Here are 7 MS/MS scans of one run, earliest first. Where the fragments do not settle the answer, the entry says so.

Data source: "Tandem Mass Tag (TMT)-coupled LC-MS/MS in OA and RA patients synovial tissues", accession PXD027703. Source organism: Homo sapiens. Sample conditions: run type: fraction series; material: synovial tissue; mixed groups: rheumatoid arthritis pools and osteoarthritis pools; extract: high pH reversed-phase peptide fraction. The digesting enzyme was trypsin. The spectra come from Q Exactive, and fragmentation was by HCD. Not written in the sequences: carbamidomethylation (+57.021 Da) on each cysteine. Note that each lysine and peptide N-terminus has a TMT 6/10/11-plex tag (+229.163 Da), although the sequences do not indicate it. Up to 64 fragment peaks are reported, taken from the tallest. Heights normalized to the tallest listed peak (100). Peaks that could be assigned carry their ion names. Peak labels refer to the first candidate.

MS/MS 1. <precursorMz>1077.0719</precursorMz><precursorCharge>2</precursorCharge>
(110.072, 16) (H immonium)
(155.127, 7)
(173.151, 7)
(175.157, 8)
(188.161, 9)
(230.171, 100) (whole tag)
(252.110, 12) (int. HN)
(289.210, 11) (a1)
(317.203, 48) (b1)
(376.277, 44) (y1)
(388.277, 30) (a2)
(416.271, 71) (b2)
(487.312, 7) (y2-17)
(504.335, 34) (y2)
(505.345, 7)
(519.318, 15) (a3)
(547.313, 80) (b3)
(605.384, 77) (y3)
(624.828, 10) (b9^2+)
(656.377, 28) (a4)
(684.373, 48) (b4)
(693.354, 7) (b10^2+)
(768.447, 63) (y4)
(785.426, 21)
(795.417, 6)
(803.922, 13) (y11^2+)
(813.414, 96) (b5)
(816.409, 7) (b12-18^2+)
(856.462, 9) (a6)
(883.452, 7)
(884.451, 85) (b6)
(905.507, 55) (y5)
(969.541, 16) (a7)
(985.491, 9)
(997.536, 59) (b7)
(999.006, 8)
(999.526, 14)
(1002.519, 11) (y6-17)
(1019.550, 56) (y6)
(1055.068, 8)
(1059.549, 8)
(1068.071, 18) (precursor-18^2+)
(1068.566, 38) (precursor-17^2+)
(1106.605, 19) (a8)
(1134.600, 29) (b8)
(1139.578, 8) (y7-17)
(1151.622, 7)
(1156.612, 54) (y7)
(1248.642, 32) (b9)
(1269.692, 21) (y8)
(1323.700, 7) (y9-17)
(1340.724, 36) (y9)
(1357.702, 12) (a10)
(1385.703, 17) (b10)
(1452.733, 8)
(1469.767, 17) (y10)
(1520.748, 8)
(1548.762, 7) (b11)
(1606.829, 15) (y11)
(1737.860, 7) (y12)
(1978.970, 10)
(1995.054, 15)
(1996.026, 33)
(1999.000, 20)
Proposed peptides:
#1 SVMHEALHNHYTQK - secure, 99%
Modified residues: only the fixed ones; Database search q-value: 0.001

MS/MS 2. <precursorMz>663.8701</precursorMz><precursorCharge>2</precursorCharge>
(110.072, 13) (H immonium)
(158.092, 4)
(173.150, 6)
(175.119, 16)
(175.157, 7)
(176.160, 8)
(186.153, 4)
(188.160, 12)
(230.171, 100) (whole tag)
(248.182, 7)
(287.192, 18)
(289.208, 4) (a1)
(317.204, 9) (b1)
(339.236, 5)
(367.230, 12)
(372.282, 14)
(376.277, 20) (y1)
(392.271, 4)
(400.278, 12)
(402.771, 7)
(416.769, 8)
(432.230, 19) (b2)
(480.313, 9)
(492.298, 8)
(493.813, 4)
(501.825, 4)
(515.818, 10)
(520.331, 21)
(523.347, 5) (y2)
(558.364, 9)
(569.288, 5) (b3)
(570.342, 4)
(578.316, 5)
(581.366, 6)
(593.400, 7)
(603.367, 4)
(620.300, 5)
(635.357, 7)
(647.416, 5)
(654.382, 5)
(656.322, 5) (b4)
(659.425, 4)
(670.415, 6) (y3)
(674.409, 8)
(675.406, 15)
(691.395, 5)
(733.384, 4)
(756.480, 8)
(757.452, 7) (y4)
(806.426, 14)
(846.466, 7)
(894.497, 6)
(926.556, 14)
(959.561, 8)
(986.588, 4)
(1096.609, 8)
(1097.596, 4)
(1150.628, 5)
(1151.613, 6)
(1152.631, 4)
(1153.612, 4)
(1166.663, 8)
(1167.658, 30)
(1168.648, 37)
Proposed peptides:
#1 SDHSFFK picked at isotope +1 - favoured, 80%

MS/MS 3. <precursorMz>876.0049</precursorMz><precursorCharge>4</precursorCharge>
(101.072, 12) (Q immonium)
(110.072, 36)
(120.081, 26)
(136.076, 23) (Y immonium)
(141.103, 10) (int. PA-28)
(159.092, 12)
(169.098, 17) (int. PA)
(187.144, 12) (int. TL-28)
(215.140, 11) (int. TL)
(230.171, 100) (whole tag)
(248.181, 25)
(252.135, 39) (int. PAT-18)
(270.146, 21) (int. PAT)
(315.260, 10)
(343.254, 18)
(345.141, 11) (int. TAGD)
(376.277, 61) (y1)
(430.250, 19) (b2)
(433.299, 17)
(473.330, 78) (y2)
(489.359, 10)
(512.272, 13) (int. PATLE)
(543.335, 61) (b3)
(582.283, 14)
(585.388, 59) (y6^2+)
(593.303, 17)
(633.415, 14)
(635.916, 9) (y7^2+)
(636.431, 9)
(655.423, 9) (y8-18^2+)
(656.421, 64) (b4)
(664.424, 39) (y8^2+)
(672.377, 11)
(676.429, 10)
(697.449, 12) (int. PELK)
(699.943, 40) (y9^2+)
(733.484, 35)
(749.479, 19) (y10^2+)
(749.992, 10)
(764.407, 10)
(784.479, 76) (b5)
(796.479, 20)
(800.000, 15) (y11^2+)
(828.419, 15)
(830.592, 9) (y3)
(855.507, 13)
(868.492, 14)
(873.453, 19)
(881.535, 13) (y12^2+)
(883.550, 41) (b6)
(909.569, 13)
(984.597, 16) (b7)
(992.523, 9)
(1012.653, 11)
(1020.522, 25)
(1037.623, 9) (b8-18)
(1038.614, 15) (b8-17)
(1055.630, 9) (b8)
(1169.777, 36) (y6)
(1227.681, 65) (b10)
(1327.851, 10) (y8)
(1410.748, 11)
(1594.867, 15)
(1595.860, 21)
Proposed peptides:
#1 AELIQVTAGDPATLEYTVAGTPELKPK picked at isotope +1 - secure, 99%
Modified residues: only the fixed ones; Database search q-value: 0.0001; Species: Homo sapiens

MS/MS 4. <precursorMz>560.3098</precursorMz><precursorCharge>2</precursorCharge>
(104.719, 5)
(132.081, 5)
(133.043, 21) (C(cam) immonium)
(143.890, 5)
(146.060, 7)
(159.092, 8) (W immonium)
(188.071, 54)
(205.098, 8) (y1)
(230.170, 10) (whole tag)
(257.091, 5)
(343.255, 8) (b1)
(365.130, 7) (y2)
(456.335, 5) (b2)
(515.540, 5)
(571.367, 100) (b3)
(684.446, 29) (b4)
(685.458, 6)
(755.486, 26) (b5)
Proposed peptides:
#1 LLDIACW - secure, 99%
Modified residues: only the fixed ones; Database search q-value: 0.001; Species: Homo sapiens

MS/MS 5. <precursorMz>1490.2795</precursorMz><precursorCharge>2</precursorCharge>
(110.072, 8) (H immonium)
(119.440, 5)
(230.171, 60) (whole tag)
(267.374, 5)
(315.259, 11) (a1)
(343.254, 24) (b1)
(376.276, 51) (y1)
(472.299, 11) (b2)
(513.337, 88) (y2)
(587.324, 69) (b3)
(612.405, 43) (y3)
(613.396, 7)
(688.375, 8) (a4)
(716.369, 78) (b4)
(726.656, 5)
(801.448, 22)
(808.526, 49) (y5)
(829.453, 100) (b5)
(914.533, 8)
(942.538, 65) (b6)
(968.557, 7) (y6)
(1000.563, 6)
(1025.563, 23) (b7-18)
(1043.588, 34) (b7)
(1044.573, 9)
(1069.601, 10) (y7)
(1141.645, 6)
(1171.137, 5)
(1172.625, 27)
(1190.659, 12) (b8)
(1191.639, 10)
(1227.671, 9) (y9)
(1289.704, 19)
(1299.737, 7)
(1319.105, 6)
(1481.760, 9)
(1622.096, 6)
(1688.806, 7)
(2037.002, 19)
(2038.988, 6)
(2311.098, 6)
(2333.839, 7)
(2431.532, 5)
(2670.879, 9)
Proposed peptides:
#1 IEDELITFVCETASATCPVVHK picked at isotope +2 - secure, 99%
Modified residues: only the fixed ones; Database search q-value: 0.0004; Species: Homo sapiens

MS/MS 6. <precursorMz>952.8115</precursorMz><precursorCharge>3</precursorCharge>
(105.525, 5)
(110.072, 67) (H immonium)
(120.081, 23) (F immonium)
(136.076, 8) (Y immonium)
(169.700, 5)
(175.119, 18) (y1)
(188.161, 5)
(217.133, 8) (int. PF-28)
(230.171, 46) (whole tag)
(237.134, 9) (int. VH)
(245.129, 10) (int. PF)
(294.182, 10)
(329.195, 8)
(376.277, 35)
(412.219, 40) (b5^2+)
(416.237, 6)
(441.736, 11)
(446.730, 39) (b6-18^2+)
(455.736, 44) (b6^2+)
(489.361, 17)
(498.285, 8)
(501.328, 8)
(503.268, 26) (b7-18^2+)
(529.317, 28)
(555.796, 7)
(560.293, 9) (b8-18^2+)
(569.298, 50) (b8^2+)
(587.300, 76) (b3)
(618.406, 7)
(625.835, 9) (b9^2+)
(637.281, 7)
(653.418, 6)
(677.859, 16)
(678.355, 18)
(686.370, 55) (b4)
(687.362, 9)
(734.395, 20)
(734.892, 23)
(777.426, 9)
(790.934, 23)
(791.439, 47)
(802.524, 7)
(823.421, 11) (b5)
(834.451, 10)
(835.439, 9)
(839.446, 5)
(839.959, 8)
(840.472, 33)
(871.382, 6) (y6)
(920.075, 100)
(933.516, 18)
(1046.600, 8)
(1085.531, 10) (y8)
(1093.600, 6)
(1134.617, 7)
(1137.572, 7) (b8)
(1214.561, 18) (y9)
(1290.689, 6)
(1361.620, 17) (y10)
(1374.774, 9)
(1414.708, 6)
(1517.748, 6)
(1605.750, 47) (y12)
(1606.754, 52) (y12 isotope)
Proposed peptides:
#1 NQDVHSINLPFFETLQEYFER picked at isotope +1 - secure, 99%
Modified residues: only the fixed ones; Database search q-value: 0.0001; Species: Homo sapiens

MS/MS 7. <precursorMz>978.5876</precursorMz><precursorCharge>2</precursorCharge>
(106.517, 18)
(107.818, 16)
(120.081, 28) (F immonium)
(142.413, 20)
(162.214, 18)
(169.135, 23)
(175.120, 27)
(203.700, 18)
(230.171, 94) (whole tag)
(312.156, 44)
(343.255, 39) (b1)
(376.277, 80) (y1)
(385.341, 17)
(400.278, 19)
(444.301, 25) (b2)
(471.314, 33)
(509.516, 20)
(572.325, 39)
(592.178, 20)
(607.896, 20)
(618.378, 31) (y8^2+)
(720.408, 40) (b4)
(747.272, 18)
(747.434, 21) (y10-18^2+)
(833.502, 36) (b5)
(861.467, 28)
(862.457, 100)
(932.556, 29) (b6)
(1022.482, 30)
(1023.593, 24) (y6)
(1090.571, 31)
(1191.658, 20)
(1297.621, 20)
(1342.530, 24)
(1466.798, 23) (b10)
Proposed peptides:
#1 ITFELVYEELLK picked at isotope +1 - secure, 99%
Modified residues: only the fixed ones; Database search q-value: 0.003; Species: Homo sapiens